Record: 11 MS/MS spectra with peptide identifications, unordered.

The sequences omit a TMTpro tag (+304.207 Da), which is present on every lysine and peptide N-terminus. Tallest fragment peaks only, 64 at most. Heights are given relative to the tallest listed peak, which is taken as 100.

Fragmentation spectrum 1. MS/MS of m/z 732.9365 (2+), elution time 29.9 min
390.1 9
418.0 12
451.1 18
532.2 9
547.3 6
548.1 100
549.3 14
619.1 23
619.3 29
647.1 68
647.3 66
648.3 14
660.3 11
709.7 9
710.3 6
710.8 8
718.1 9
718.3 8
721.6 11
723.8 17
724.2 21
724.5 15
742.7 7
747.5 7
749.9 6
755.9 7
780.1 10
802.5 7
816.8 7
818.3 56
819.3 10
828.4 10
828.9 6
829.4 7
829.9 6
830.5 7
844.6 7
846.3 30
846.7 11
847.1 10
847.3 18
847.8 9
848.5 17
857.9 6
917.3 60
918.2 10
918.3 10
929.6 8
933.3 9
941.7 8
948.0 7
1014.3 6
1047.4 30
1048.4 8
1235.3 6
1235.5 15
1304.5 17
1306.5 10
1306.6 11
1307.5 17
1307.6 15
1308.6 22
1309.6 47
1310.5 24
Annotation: 451.1 y1 | 548.1 y2 | 619.3 y3 | 747.5 y4 | 818.3 y5 | 933.3 y6 | 1047.4 y7 | 418.0 b1 | 532.2 b2 | 647.1 b3 | 718.1 b4 | 846.3 b5 | 917.3 b6 | 1014.3 b7 | 828.4 b5-H2O | 390.1 a1 | 723.8 precursor-H2O^2 | 819.3 y5 iso1 | 918.2 b6 iso1 | 1048.4 y7 iso1
Interpretation: LNDAQAPK - very strong
PTMs: only the fixed ones | Error: -0.6 ppm | Protein's organism: Staphylococcus aureus

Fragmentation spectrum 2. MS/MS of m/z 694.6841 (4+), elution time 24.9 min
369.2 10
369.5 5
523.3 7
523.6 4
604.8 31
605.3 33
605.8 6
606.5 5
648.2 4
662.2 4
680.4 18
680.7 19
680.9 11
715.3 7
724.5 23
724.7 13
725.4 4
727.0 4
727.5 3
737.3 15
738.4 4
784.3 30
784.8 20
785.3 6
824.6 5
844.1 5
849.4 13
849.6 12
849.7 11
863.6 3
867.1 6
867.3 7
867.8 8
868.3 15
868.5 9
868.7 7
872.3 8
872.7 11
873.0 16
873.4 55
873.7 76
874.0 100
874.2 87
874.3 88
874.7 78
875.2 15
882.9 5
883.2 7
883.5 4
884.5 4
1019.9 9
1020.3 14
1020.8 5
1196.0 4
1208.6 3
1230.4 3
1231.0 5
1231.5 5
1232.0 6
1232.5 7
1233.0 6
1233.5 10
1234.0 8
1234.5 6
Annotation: 604.8 y6^2 | 1020.3 y11^2 | 680.7 y11^3 | 737.3 b1 | 369.2 b1^2 | 784.3 b6^2 | 724.5 b9^3 | 873.7 b3-H2O | 863.6 a3 | 738.4 b1 iso1
Interpretation: KPGKEDGNKPGK - very strong
PTMs: only the fixed ones | Error: -0.4 ppm | Protein's organism: Staphylococcus aureus

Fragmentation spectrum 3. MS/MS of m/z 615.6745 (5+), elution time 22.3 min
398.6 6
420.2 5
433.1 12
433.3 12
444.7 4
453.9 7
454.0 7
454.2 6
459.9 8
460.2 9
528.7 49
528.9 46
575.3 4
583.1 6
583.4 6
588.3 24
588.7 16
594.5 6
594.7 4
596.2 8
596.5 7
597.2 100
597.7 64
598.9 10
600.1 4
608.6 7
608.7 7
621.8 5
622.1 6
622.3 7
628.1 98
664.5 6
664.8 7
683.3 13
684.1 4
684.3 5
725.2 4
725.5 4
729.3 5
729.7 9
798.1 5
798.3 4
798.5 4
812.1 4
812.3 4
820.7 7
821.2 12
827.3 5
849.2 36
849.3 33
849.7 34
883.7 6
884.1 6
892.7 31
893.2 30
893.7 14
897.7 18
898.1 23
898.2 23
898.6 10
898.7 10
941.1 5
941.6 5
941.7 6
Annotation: 433.3 y4 | 596.2 y5 | 683.3 y6 | 812.3 y7 | 849.2 y15^2 | 892.7 y16^2 | 628.1 y17^3 | 420.2 b1 | 597.2 b7^2 | 528.7 b6^2 or y13^3 | 821.2 y14^2 or b19-H2O^3 | 684.1 y6 iso1
Interpretation: DRDYSDHPSGGSYRDSYESYGNSR - strong
PTMs: only the fixed ones | Error: +0.1 ppm

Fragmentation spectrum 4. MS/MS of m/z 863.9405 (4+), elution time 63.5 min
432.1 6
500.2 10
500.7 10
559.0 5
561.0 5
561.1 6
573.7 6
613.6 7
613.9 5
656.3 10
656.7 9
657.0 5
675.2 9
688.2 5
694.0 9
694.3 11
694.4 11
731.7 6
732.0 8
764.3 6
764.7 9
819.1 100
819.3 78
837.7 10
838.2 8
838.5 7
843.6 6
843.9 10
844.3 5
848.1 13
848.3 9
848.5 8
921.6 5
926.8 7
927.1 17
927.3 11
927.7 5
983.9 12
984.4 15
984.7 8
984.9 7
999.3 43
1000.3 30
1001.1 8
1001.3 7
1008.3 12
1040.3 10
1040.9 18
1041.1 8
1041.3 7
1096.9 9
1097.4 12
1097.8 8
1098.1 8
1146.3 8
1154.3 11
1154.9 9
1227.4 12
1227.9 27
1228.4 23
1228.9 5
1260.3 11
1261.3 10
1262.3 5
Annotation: 432.1 y3 | 561.1 y4 | 675.2 y5 | 1260.3 y10 | 1228.4 y20^2 | 764.7 b8^2 | 838.2 b9^2 | 984.4 b11^2 | 1040.9 b12^2 | 1154.3 b14^2 | 500.2 y8^2 or b3^2 | 999.3 y8 or y16^2 | 1261.3 y10 iso1
Interpretation: FNKDQQSAFYEILNM[+15.9949]PNLNEEQR - very strong
PTMs: oxidation on M15 | Error: +0.0 ppm | Protein's organism: Staphylococcus aureus

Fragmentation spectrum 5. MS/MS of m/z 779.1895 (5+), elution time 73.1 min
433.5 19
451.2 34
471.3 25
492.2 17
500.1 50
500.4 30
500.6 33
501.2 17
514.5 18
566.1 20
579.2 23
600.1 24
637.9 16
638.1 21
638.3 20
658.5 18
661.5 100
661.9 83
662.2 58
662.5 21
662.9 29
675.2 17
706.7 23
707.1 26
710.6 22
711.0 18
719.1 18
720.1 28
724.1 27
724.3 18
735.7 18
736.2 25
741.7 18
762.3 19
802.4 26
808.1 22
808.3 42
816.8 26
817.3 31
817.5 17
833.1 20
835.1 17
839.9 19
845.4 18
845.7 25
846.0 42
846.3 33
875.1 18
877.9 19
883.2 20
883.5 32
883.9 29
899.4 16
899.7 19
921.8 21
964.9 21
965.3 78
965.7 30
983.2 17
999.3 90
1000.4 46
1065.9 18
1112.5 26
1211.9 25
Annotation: 675.2 y5 | 999.3 y8 | 500.4 y8^2 | 707.1 b7^2 | 899.7 b10^2 | 1065.9 b13^2 | 1211.9 b15^2 | 1112.5 y9-H2O or y18^2 | 1000.4 y8 iso1
Interpretation: ADNNFNKEQQNAFYEILNMPNLNEEQR - strong
PTMs: only the fixed ones | Error: -0.8 ppm | Protein's organism: Staphylococcus aureus

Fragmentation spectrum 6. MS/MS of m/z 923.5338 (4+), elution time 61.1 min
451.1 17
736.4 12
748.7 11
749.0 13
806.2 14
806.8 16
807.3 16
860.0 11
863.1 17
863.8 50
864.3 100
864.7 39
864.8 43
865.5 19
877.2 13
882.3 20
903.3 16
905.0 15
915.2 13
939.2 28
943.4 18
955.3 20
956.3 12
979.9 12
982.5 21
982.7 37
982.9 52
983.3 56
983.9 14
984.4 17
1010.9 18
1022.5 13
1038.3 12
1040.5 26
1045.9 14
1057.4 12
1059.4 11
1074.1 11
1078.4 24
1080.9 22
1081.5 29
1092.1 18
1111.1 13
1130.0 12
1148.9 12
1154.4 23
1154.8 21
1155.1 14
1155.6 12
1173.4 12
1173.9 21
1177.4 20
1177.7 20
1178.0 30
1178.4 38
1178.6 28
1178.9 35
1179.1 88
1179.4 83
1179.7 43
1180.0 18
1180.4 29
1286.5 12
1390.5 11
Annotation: 1154.8 y5 | 983.3 y13^2 | 736.4 b4 | 749.0 b8^2 | 806.8 b9^2 | 864.3 b10^2
Interpretation: NGFIQSLKDDPSQSANLLAEAKK - strong
PTMs: only the fixed ones | Error: -1.0 ppm | Protein's organism: Staphylococcus aureus

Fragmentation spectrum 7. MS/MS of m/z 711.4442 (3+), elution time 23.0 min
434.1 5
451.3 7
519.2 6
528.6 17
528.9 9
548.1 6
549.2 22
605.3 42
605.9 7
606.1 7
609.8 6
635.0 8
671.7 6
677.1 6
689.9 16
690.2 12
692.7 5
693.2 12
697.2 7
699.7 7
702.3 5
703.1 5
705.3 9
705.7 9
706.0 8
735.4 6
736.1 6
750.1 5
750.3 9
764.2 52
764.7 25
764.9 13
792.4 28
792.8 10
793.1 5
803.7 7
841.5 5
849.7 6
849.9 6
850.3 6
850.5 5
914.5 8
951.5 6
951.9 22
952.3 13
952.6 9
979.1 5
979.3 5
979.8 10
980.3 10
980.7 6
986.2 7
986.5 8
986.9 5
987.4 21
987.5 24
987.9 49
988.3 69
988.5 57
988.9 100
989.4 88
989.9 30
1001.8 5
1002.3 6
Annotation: 451.3 y1 | 605.3 y3 | 792.4 y6^2 | 528.9 y6^3 | 850.3 y7^2 | 549.2 b2 | 764.2 b5^2 | 705.7 precursor-H2O^3
Interpretation: EDNKKPGK - strong
PTMs: only the fixed ones | Error: +0.0 ppm | Protein's organism: Staphylococcus aureus

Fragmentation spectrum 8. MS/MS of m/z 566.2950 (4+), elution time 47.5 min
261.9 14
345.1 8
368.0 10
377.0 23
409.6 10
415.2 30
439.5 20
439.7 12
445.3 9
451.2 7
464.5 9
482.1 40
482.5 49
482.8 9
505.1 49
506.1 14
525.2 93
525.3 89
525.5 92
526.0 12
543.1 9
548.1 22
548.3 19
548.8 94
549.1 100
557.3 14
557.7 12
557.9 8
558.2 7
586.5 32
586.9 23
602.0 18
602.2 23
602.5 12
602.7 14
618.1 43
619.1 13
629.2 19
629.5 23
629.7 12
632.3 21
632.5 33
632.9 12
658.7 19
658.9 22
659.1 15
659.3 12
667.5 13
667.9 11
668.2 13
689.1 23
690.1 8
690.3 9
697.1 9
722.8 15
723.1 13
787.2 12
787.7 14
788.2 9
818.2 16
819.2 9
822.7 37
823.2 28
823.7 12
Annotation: 261.9 y2 | 377.0 y3 | 505.1 y4 | 618.1 y5 | 689.1 y6 | 345.1 y6^2 | 818.2 y7 | 668.2 y11^2 | 602.2 b8^2 | 658.9 b9^2 | 722.8 b10^2 | 482.5 b10^3 | 787.2 b11^2 | 525.2 b11^3 | 822.7 b12^2 | 549.1 b12^3 | 506.1 y4 iso1 | 619.1 y5 iso1 | 690.1 y6 iso1 | 819.2 y7 iso1
Interpretation: HGGHSFIYLQEALQDSR - very strong
PTMs: only the fixed ones | Error: -0.2 ppm | Protein's organism: Homo sapiens

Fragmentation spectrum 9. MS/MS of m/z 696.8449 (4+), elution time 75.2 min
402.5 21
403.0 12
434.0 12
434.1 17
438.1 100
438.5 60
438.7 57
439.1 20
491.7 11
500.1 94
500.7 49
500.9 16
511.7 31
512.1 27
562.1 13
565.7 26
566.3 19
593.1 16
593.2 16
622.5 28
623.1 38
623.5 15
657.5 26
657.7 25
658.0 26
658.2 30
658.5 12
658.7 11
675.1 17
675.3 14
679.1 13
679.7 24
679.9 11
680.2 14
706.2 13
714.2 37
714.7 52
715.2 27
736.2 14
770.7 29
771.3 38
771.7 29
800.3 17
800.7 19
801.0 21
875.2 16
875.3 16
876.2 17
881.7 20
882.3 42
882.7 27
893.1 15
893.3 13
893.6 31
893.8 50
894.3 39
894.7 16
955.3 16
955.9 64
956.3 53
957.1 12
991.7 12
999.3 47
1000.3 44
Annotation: 675.3 y5 | 623.1 y10^2 | 679.7 y11^2 | 736.2 y12^2 | 800.7 y13^2 | 882.3 y14^2 | 955.9 y15^2 | 434.1 b1 | 875.3 b5 | 771.3 b10^2 | 893.8 b12^2 | 999.3 b14^2 or y8
Interpretation: EQQNAFYEILNMPNLNEEQR - very strong
PTMs: only the fixed ones | Error: -0.2 ppm | Protein's organism: Staphylococcus aureus

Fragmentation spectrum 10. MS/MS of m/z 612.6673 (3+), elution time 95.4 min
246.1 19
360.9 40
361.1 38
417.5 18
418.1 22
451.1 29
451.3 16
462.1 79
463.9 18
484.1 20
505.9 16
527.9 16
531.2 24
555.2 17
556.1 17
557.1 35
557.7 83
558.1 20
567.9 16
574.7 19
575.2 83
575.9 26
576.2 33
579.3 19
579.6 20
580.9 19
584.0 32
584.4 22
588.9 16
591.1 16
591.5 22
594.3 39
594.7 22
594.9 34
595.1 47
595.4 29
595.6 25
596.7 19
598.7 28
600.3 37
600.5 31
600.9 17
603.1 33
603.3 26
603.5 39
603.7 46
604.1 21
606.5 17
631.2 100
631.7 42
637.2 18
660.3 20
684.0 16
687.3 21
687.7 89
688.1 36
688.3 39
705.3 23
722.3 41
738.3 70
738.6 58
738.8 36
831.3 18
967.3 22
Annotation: 246.1 y2 | 361.1 y3 | 462.1 y4 | 575.2 y5 | 722.3 y6 | 531.2 b2 | 557.7 b7^2 | 631.2 b8^2 | 687.7 b9^2 | 738.3 b10^2 | 831.3 b12^2 | 600.3 b3-H2O | 705.3 b4 or y6-NH3 | 967.3 y8-NH3 or b6 | 606.5 precursor-H2O^3
Interpretation: LLSSFDFFLTDAR - very strong
PTMs: only the fixed ones | Error: +0.6 ppm | Protein's organism: Homo sapiens

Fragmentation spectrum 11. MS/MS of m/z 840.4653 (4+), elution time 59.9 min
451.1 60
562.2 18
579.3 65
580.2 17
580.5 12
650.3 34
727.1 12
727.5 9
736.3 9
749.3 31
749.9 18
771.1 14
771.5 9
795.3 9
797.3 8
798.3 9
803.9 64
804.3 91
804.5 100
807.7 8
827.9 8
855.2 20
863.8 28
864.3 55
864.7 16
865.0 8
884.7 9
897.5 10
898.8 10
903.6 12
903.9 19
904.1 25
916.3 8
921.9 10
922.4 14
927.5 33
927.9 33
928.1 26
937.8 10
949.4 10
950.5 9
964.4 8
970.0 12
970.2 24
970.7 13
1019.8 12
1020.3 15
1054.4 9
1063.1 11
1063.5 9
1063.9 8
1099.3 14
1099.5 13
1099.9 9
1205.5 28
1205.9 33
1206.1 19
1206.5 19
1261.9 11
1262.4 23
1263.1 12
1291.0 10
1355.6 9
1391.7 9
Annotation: 451.1 y1 | 579.3 y2 | 650.3 y3 | 949.4 y6 | 736.3 b4 | 864.3 b5 | 749.3 b8^2 | 863.8 b10^2 | 1020.3 b13^2 | 1063.5 b14^2 | 1099.3 b15^2 | 1205.9 b17^2 | 1262.4 b18^2 | 1291.0 b19^2 | 1355.6 b20^2 | 562.2 y2-NH3 | 903.6 b11-H2O^2 | 580.2 y2 iso1
Interpretation: NGFIQSLKDDPSQSANVLGEAQK - very strong
PTMs: only the fixed ones | Error: -0.9 ppm | Protein's organism: Staphylococcus aureus

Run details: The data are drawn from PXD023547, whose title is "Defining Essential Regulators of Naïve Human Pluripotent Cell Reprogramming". The biological source of the sample is Homo sapiens. Recorded for this sample: material: pluripotent stem cell chromatin; extract: anti-PCGF3+5 chromatin immunoprecipitation (RIME). The sample was digested using trypsin. The fragmentation method was CID, and the measurements were made on Orbitrap Fusion Lumos. The fragment scans are low resolution (about ±0.5 m/z).